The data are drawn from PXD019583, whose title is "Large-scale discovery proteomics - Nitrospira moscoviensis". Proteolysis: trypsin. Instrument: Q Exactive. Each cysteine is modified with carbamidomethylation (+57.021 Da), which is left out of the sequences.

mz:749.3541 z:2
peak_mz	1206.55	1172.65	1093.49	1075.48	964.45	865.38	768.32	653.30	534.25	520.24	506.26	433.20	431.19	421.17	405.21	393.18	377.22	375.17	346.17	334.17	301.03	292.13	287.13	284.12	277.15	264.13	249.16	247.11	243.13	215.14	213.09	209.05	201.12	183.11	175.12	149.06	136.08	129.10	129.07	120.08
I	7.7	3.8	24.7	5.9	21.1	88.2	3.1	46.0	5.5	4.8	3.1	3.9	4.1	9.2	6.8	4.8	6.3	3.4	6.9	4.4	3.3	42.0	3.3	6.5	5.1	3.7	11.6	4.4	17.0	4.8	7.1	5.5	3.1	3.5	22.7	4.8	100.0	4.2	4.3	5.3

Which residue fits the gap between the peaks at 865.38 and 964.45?
It works out to 99.07, which fits valine (V) (residue mass 99.07).

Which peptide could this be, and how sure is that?
1. AGYIEVPDAFMER | 0.99

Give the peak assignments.
175.12 [y1], 653.30 [y5], 768.32 [y6], 865.38 [y7], 433.20 [y7++], 964.45 [y8], 1093.49 [y9], 129.07 [b2], 292.13 [b3], 405.21 [b4], 534.25 [b5], 287.13 [y2-NH3], 1075.48 [y9-H2O], 264.13 [a3], 377.22 [a4], 213.09 [int. PD], 215.14 [int. IE-CO], 243.13 [int. IE], 249.16 [int. YI-CO], 277.15 [int. YI], 284.12 [int. PDA], 334.17 [int. GYI], 431.19 [int. PDAF], 120.08 [imm. F], 136.08 [imm. Y]

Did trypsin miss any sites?
No.

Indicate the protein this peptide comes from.
Methyltransferase type 11 domain-containing protein (NITMOv2_3505, A0A0K2GH13), residues 109 to 121.

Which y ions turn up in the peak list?
y1, y5, y6, y7, y8 and y9.